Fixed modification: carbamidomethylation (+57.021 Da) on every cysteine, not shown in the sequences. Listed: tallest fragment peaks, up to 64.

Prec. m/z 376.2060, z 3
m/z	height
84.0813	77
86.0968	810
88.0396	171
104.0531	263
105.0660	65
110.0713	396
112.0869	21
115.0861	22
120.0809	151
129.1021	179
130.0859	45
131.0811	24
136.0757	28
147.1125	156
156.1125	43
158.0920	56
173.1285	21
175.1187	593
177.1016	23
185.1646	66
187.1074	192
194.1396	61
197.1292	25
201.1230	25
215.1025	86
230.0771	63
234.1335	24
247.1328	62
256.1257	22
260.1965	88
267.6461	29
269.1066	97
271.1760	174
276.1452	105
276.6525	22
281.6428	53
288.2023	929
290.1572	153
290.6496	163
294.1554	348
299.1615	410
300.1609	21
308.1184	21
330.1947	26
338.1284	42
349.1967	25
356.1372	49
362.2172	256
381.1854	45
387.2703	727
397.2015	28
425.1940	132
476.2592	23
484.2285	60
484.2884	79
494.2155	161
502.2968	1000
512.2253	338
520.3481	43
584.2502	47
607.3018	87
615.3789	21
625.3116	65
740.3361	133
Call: GVHMSLDVLR (99%)
PTMs: none | Formula: C48H83N15O14S | Theoretical neutral mass: 1125.5965 Da | Precursor mass error: -0.3 ppm | Explained intensity: 76% | Bond coverage: 7 of 9 | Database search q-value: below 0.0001
Marked peaks:
175.1187  y1
288.2023  y2
387.2703  y3
194.1396  y3^2
502.2968  y4
615.3789  y5
294.1554  b3
425.1940  b4
512.2253  b5
625.3116  b6
740.3361  b7
158.0920  y1-17
271.1760  y2-17
484.2884  y4-18
276.1452  b3-18
494.2155  b5-18
607.3018  b6-18
129.1021  a2
397.2015  a4
484.2285  a5
173.1285  int SL-28
187.1074  int DV-28
201.1230  int SL
215.1025  int DV
269.1066  int HM
338.1284  int HMS-18
356.1372  int HMS
86.0968  immonium L/I
88.0396  immonium D
104.0531  immonium M
110.0713  immonium H
112.0869  immonium R-17

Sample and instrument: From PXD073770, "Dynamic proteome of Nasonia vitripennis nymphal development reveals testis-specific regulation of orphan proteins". Organism(s): Nasonia vitripennis. Peptides were generated by digestion with trypsin. Spectra from Q Exactive HF.